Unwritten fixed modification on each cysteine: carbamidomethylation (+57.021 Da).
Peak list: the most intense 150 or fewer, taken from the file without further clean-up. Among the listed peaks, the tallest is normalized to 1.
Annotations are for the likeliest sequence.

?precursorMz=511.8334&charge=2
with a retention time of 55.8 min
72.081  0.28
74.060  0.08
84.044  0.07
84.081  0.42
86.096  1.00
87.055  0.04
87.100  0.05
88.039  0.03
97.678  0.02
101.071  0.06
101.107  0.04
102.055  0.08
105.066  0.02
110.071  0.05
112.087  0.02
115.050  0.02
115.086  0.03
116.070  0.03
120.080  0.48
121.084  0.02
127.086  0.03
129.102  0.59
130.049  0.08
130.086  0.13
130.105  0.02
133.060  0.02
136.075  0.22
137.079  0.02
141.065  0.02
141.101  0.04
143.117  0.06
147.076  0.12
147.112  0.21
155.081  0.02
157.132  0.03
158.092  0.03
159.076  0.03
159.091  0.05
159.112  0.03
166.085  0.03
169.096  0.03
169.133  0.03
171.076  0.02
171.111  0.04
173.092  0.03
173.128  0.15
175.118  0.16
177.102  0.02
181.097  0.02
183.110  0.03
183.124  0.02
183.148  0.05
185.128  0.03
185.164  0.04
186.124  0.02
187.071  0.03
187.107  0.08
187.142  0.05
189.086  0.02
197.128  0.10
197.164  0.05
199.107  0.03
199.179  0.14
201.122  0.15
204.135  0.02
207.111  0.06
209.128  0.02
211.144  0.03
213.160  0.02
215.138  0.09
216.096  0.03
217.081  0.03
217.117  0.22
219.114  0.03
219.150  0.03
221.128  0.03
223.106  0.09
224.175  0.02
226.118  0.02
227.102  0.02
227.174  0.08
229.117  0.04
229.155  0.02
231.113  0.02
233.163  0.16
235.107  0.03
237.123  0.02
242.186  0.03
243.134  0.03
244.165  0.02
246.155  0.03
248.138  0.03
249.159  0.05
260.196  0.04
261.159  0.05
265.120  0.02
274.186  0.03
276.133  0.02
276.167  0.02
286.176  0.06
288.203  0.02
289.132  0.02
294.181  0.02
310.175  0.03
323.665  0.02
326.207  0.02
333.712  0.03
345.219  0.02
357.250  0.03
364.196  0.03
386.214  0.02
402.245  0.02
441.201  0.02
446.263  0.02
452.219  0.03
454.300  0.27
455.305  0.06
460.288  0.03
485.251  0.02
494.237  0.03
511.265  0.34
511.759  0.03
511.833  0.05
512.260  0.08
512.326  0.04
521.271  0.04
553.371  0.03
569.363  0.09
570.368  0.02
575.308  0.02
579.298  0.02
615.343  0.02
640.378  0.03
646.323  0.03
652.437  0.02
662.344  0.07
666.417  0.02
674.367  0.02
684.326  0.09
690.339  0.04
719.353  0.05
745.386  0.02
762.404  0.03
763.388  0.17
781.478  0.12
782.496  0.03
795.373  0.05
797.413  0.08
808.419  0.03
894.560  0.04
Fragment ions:
- 72.081: imm(V)
- 84.081: imm(K-NH3)
- 86.096: imm(L/I)
- 87.100: imm(L/I) isotope
- 101.107: a1
- 129.102: y1-H2O
- 130.086: y1-NH3
- 130.105: y1-H2O isotope
- 147.112: y1
- 224.175: b2-H2O
- 242.186: b2
- 260.196: y2
- 294.181: int(VPP)
- 333.712: b6^2+
- 357.250: y3
- 454.300: y4
- 455.305: y4 isotope
- 511.833: precursor^2+
- 553.371: y5
- 569.363: b5
- 570.368: b5 isotope
- 652.437: y6
- 666.417: b6
- 781.478: y7
- 894.560: y8
Proposed sequence: KIQ[+0.9840]VVPPIK
Probability: 0.85
Also possible: n/a
Precursor error: -1.3 ppm
Share of listed intensity explained: 36%
Backbone bonds with an ion: 8 of 8
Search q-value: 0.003
Precursor neutral mass: 1021.652 Da
Order not fixed by the main ion series: none

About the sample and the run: The digesting enzyme was trypsin. MS/MS on Q Exactive Plus, fragmentation by HCD.